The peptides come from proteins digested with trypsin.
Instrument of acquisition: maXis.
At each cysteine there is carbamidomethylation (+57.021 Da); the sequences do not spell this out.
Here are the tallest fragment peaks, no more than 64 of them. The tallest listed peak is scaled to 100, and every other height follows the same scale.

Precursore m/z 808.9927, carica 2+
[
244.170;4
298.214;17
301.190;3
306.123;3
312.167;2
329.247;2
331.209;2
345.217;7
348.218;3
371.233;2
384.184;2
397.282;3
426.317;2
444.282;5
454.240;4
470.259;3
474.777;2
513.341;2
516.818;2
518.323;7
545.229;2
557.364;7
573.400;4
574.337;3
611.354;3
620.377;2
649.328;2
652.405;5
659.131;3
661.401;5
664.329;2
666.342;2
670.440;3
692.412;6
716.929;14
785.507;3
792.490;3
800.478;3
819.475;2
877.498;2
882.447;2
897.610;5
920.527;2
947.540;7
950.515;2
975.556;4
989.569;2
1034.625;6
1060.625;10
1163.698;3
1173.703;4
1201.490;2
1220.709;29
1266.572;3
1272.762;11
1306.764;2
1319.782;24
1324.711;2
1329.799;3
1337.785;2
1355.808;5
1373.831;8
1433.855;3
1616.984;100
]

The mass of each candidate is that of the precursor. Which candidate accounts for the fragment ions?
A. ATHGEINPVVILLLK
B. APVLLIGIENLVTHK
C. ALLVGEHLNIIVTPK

ALLVGEHLNIIVTPK, choice C.

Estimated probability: 99%
Explained peaks:
244.170,y2
298.214,b3
345.217,y3
397.282,b4
444.282,y4
557.364,y5
670.440,y6
716.929,y13^2
800.478,prec-NH3^2
947.540,b9
1034.625,y9
1060.625,b10
1163.698,y10
1173.703,b11
1220.709,y11
1272.762,b12
1319.782,y12
1355.808,b13-H2O
1373.831,b13
1616.984,prec